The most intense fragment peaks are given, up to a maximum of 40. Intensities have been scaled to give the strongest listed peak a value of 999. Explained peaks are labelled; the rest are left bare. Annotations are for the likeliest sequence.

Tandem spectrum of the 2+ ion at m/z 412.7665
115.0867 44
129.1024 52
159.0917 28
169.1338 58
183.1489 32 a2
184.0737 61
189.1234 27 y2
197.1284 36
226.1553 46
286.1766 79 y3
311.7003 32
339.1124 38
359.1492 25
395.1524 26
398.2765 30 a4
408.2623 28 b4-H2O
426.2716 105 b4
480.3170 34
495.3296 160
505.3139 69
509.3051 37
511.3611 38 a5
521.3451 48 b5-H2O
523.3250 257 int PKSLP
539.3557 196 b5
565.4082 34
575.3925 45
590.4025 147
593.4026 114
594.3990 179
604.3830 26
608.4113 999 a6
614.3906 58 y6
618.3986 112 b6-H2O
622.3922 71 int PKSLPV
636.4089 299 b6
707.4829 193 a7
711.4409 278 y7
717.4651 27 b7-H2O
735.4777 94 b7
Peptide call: LPKSLPVA (confident, 99%)
Theoretical neutral mass: 823.5167 Da
Mass error: +2.1 ppm
Explained intensity: 70%
Bond coverage: 6 of 7
Source protein: ADP-ribosylation factor-like protein 4C (ARL4C, P56559)
Residues: 131-138
Measured neutral mass: 823.518 Da

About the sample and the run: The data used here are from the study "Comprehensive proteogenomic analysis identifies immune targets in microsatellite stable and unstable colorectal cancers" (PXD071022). The sample analysed here came from Homo sapiens. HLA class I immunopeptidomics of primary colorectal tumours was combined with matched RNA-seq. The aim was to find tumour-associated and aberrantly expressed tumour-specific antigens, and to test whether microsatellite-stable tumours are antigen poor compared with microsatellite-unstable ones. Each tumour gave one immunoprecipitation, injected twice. Conditions of this sample: material: primary tumor tissue (large intestine); clinical group: mucinous adenocarcinoma; extract: HLA class I peptides (W6/32 immunoprecipitation). The peptides under study were measured in the absence of a protease digestion step. Spectra from Orbitrap Ascend.